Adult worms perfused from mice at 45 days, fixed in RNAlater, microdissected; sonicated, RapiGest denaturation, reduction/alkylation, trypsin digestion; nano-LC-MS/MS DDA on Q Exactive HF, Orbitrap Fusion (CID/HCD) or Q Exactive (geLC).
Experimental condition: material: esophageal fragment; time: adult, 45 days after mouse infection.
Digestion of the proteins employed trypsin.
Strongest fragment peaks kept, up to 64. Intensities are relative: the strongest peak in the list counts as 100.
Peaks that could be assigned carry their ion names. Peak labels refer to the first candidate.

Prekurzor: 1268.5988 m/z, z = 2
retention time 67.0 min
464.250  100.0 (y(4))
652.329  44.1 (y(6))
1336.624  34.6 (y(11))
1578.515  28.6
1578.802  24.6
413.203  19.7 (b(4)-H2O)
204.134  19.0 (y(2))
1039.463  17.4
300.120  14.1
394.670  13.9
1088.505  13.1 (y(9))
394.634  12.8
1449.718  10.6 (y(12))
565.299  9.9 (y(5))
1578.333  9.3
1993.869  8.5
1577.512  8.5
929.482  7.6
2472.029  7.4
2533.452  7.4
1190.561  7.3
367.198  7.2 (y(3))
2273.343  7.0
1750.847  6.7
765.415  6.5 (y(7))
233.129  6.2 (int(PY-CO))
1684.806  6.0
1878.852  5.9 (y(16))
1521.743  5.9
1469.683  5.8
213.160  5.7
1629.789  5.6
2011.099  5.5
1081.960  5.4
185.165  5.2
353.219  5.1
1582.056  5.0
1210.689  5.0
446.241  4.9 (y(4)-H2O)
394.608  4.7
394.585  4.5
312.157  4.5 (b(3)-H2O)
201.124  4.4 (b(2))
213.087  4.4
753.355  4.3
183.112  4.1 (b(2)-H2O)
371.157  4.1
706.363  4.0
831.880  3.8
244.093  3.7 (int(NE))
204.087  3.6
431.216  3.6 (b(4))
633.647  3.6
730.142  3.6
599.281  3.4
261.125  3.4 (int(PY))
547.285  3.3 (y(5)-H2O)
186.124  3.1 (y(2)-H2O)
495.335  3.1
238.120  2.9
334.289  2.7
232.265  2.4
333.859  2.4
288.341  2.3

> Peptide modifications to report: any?
Yes, it bears carbamidomethylation on C14.

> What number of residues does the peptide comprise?
Residue count: 22.

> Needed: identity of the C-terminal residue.
Lysine, written K.

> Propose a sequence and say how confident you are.
ISETLNEDNAIFTC(+57.02)YISTPYGK
Match confidence: confident
Other possibilities: none

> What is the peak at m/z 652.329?
The peak at m/z 652.329 belongs to y(6), i.e. the last 6 residues (STPYGK), charge 1+.

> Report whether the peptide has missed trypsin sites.
No site was missed.

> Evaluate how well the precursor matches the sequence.
The mass error is -0.3 ppm, as the calculated m/z is 1268.5992.